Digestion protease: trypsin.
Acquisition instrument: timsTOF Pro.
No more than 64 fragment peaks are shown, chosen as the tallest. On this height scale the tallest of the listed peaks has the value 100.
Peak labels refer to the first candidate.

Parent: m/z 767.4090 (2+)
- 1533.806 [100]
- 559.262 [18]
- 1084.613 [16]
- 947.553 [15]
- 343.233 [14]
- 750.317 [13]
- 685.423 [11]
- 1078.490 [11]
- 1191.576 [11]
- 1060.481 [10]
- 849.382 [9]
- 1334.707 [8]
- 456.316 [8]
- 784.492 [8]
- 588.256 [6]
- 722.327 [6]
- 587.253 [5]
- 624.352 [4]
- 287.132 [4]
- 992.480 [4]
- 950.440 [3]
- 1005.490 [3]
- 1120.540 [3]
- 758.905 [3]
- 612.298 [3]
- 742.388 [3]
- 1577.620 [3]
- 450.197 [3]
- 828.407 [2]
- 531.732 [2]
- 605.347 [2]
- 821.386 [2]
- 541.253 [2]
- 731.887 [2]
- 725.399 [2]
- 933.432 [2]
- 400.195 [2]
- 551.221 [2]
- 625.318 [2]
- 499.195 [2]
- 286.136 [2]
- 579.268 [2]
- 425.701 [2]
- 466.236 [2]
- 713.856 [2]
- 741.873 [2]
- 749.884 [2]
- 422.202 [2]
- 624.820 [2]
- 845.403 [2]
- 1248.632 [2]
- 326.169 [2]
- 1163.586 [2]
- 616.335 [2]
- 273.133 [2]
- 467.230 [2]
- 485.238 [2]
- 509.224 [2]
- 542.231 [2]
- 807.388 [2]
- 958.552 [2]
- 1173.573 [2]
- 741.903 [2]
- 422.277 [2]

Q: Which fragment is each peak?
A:
343.23: y3 +PVK
456.32: y4 +L
685.42: y6 +TQ
784.49: y7 +V
947.55: y8 +Y
1084.61: y9 +H
1334.71: y11 +SY
731.89: y12²⁺ +Q
287.13: b3 +AQS
450.20: b4 +Y
587.25: b5 +H
750.32: b6 +Y
849.38: b7 +V
950.44: b8 +T
1078.49: b9 +Q
1191.58: b10 +L
1060.48: b9-H2O
1173.57: b10-H2O
422.20: a4
559.26: a5
722.33: a6
821.39: a7
1163.59: a10
1533.81: p
400.20: int. HYV
551.22: int. SYHY

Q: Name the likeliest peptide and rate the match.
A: AQSYHYVTQLPVK (confidence 0.99)

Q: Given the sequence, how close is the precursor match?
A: Compared with the calculated m/z (767.4066), the error amounts to +3.1 ppm.